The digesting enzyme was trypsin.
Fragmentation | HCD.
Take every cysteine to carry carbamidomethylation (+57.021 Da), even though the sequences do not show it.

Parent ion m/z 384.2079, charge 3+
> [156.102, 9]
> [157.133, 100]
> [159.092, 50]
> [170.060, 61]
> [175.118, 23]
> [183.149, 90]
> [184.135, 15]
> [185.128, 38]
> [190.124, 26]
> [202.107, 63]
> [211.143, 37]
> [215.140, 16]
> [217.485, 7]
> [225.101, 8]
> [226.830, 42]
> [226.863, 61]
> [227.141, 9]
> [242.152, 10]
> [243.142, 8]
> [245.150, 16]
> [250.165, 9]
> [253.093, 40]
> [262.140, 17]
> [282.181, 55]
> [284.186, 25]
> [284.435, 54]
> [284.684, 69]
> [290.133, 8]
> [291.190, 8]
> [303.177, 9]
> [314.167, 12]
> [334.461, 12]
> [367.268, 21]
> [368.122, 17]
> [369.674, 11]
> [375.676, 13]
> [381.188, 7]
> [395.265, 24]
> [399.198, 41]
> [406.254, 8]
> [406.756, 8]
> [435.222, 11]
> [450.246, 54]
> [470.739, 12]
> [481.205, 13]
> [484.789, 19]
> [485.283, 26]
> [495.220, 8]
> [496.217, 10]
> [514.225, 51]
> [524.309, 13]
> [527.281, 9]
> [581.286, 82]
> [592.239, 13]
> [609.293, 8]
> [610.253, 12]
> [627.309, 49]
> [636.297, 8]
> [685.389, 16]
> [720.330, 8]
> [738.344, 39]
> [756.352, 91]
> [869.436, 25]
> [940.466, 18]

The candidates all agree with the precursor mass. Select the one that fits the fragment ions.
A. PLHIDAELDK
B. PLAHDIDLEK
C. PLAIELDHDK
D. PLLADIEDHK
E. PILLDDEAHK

C
Matched ions (b and y): 5 for A, 7 for B, 14 for C, 7 for D and 4 for E.

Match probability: 0.99
Interpreted peaks:
| m/z | ion |
|---|---|
| 183.15 | a2 |
| 211.14 | b2 |
| 262.14 | y2 |
| 282.18 | b3 |
| 367.27 | a4 |
| 368.12 | int DHD |
| 369.67 | y6-H2O++ |
| 381.19 | y3-H2O |
| 395.27 | b4 |
| 399.20 | y3 |
| 435.22 | y7++ |
| 470.74 | y8++ |
| 481.21 | int LDHD |
| 495.22 | int ELDH |
| 496.22 | y4-H2O |
| 514.23 | y4 |
| 524.31 | b5 |
| 527.28 | y9++ |
| 609.29 | y5-H2O |
| 627.31 | y5 |
| 738.34 | y6-H2O |
| 756.35 | y6 |
| 869.44 | y7 |
| 940.47 | y8 |